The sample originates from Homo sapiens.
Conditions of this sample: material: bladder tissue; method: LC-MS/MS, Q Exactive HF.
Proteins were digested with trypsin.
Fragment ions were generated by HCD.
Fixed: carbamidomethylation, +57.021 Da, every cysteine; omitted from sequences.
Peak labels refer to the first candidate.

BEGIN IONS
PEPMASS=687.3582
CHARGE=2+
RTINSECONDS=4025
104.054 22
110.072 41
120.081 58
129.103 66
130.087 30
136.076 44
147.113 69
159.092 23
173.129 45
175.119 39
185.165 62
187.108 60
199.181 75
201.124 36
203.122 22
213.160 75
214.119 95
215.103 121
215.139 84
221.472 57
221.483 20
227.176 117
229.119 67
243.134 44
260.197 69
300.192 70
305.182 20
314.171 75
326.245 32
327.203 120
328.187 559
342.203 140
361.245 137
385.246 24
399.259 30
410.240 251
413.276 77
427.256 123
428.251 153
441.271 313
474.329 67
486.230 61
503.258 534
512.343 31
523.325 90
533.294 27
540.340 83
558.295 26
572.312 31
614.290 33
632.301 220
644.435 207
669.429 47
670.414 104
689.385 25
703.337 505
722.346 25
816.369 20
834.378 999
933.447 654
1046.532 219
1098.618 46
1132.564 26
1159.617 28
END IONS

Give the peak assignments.
175.119 (y1 +R), 503.258 (y5), 632.301 (y6 +E), 703.337 (y7 +A), 834.378 (y8 +M), 933.447 (y9 +V), 1046.532 (y10 +L), 1159.617 (y11 +I), 215.103 (b2 +VD), 328.187 (b3 +I), 441.271 (b4 +L), 540.340 (b5 +V), 486.230 (y5-NH3), 614.290 (y6-H2O), 816.369 (y8-H2O), 187.108 (a2), 300.192 (a3), 413.276 (a4), 512.343 (a5), 185.165 (int. LV-CO), 199.181 (int. IL-CO), 201.124 (int. DI-CO), 213.160 (int. LV), 227.176 (int. IL), 229.119 (int. DI), 326.245 (int. ILV), 342.203 (int. DIL), 104.054 (imm M)

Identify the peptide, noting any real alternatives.
* VDILVMAEPSSGR (confidence 99%)